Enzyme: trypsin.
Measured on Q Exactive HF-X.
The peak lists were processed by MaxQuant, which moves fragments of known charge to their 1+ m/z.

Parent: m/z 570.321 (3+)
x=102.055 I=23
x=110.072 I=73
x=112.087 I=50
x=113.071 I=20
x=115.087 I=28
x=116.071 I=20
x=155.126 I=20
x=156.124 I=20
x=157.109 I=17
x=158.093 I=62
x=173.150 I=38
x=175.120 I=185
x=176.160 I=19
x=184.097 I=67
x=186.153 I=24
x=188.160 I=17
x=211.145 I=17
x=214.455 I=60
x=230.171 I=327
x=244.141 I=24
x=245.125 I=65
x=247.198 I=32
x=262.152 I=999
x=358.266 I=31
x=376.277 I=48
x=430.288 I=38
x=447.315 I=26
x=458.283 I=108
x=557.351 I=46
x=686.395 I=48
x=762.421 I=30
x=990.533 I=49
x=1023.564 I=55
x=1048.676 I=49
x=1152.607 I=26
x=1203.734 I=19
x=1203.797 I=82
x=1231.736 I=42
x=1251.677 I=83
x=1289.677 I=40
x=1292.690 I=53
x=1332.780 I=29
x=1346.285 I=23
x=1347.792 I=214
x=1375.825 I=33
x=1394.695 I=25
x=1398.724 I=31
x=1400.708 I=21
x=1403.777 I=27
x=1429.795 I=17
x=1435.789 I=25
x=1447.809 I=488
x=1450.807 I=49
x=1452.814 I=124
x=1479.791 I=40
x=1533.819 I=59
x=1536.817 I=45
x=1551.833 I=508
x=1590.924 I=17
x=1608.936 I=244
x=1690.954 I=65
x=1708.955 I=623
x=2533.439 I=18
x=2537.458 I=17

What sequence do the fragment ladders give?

Charge 3+ and m/z 570.321 put the neutral mass of the precursor at 1707.941 Da.

y series, read from the C-terminus, beginning at water plus a proton (19.018):
y1 175.120: +156.102 = R
y2 262.152: +87.032 = S
y ion 1023.564: +761.412 = a gap that this step does not resolve
y ion 1152.607: +129.043 = E
y ion 1251.677: +99.070 = V
From the last y ion to the intact peptide (MH+): 457.27 = a gap, perhaps D + L/I, or E + V, or M + P, after taking off the terminal +229.16

b series from the N-terminal end, starting value H+ (1.007):
b ion 458.283: +457.276 = a gap, perhaps D + L/I, or E + V, or M + P, after taking off the terminal +229.16
b ion 557.351: +99.068 = V
b ion 686.395: +129.044 = E
b ion 1231.736: +545.341 = a gap that this step does not resolve
b ion 1332.780: +101.044 = T
b ion 1447.809: +115.029 = D
From the final b ion to the whole peptide (MH+ minus water): 243.13 = a gap, perhaps R + S

That gives [457.276]VE[545.341]TDSR; these steps do not settle the rest.

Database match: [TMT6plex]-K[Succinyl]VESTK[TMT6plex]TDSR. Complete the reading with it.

- [TMT6plex]-K[Succinyl]: calculated 457.274, observed 457.276
- STK[TMT6plex]: calculated 545.338, observed 545.341
Peptide mass: 1707.941 Da (calculated).

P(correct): 0.90
Identified fragments:
102.055: imm E
112.087: imm R-NH3
157.109: y1-H2O
158.093: y1-NH3
175.120: y1
230.171: whole tag
244.141: y2-H2O
245.125: y2-NH3
262.152: y2
430.288: a1
458.283: b1
557.351: b2
686.395: b3
1023.564: y7
1152.607: y8
1203.734: a6
1231.736: b6
1251.677: y9
1332.780: b7
1429.795: b8-H2O
1447.809: b8
1708.955: prec